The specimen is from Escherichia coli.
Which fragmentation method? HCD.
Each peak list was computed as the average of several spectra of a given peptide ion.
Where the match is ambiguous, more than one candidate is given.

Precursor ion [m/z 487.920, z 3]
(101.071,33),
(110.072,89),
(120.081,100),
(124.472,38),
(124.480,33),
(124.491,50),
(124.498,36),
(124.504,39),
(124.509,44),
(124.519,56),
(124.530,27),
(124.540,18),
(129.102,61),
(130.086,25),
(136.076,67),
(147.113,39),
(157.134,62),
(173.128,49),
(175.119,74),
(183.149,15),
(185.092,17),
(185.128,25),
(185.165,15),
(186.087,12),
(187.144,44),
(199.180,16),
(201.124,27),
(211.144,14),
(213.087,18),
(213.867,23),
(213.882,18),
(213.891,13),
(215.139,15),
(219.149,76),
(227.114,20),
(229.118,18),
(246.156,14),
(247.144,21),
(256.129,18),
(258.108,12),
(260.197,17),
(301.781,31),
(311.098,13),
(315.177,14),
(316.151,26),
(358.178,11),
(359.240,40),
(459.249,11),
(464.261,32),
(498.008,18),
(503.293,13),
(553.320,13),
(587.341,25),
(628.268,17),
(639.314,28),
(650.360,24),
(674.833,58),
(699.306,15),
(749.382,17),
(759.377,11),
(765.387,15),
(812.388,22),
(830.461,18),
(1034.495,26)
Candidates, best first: {"LASRPGDDYQLAR": "99%"}
PTMs: none | Molecular formula: C62H100N20O21 | Calculated monoisotopic mass: 1460.7372 Da | Matched intensity: 26% | Taxon: Escherichia coli | Order not shown by the fragments: S3-R4, P5-D7, Y9-Q10
Fragment matches:
- imm Q, 101.071
- imm Y, 136.076
- a2, 157.134
- y1, 175.119
- b2, 185.128
- y2, 246.156
- internal ASR, 315.177
- y3, 359.240
- y11++, 639.314
- y5, 650.360
- y12++, 674.833
- y6, 765.387
- b8, 812.388
- y9, 1034.495